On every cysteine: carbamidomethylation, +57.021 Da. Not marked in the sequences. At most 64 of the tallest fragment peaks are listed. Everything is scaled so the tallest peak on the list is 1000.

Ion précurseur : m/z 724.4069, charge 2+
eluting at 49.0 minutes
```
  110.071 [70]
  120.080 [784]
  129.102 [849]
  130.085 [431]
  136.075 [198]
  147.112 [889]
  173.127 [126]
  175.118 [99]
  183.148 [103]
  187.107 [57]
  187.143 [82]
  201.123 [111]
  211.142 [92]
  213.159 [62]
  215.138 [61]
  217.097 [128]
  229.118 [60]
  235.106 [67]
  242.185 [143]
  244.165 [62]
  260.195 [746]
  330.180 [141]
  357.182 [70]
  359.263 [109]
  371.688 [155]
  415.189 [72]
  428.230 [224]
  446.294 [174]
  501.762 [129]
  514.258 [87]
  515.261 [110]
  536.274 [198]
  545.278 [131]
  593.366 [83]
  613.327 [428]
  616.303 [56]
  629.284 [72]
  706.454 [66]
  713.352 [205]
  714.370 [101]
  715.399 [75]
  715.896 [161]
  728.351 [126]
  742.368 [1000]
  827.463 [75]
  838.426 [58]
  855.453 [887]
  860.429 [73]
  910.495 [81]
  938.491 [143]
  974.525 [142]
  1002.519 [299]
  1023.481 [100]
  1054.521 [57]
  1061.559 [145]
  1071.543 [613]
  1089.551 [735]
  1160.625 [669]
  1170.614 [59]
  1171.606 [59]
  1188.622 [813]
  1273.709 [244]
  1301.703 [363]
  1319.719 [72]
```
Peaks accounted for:
m/z 742.368: b6
m/z 147.112: y1
m/z 855.453: b7
m/z 129.102: y1-H2O
m/z 1188.622: b10
m/z 120.080: F immonium
m/z 260.195: y2
m/z 1089.551: b9
m/z 1160.625: a10
m/z 1071.543: b9-H2O
m/z 130.085: y1-NH3
m/z 613.327: b5
m/z 1301.703: b11
m/z 1002.519: b8
m/z 1273.709: a11
m/z 428.230: b7^2
m/z 536.274: b9-H2O^2
m/z 446.294: y4
m/z 715.896: precursor-NH3^2
m/z 371.688: b6^2
m/z 1061.559: a9
m/z 242.185: y2-H2O
m/z 974.525: a8
m/z 545.278: b9^2
m/z 501.762: b8^2
m/z 217.097: int FS-H2O
m/z 201.123: int EV-CO
m/z 359.263: y3
m/z 714.370: a6
m/z 514.258: b4
m/z 593.366: y5
m/z 715.399: precursor-H2O^2
m/z 827.463: a7
m/z 415.189: b3
m/z 235.106: int FS
m/z 213.159: int VL
m/z 229.118: int EV
m/z 1170.614: b10-H2O
m/z 838.426: b7-NH3
m/z 187.107: int SV
Call: REEVVEIFSVLK
Confidence in the match: 99%
Other contenders: none in contention
Calculated mass: 1446.8082 Da
Precursor error: -6.2 ppm
Intensity explained: 84%
Bond coverage: 9 of 11
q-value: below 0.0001
Observed mass: 1446.799 Da

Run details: For digestion, trypsin was used. Spectra were acquired by HCD fragmentation; the instrument was Orbitrap Exploris 480.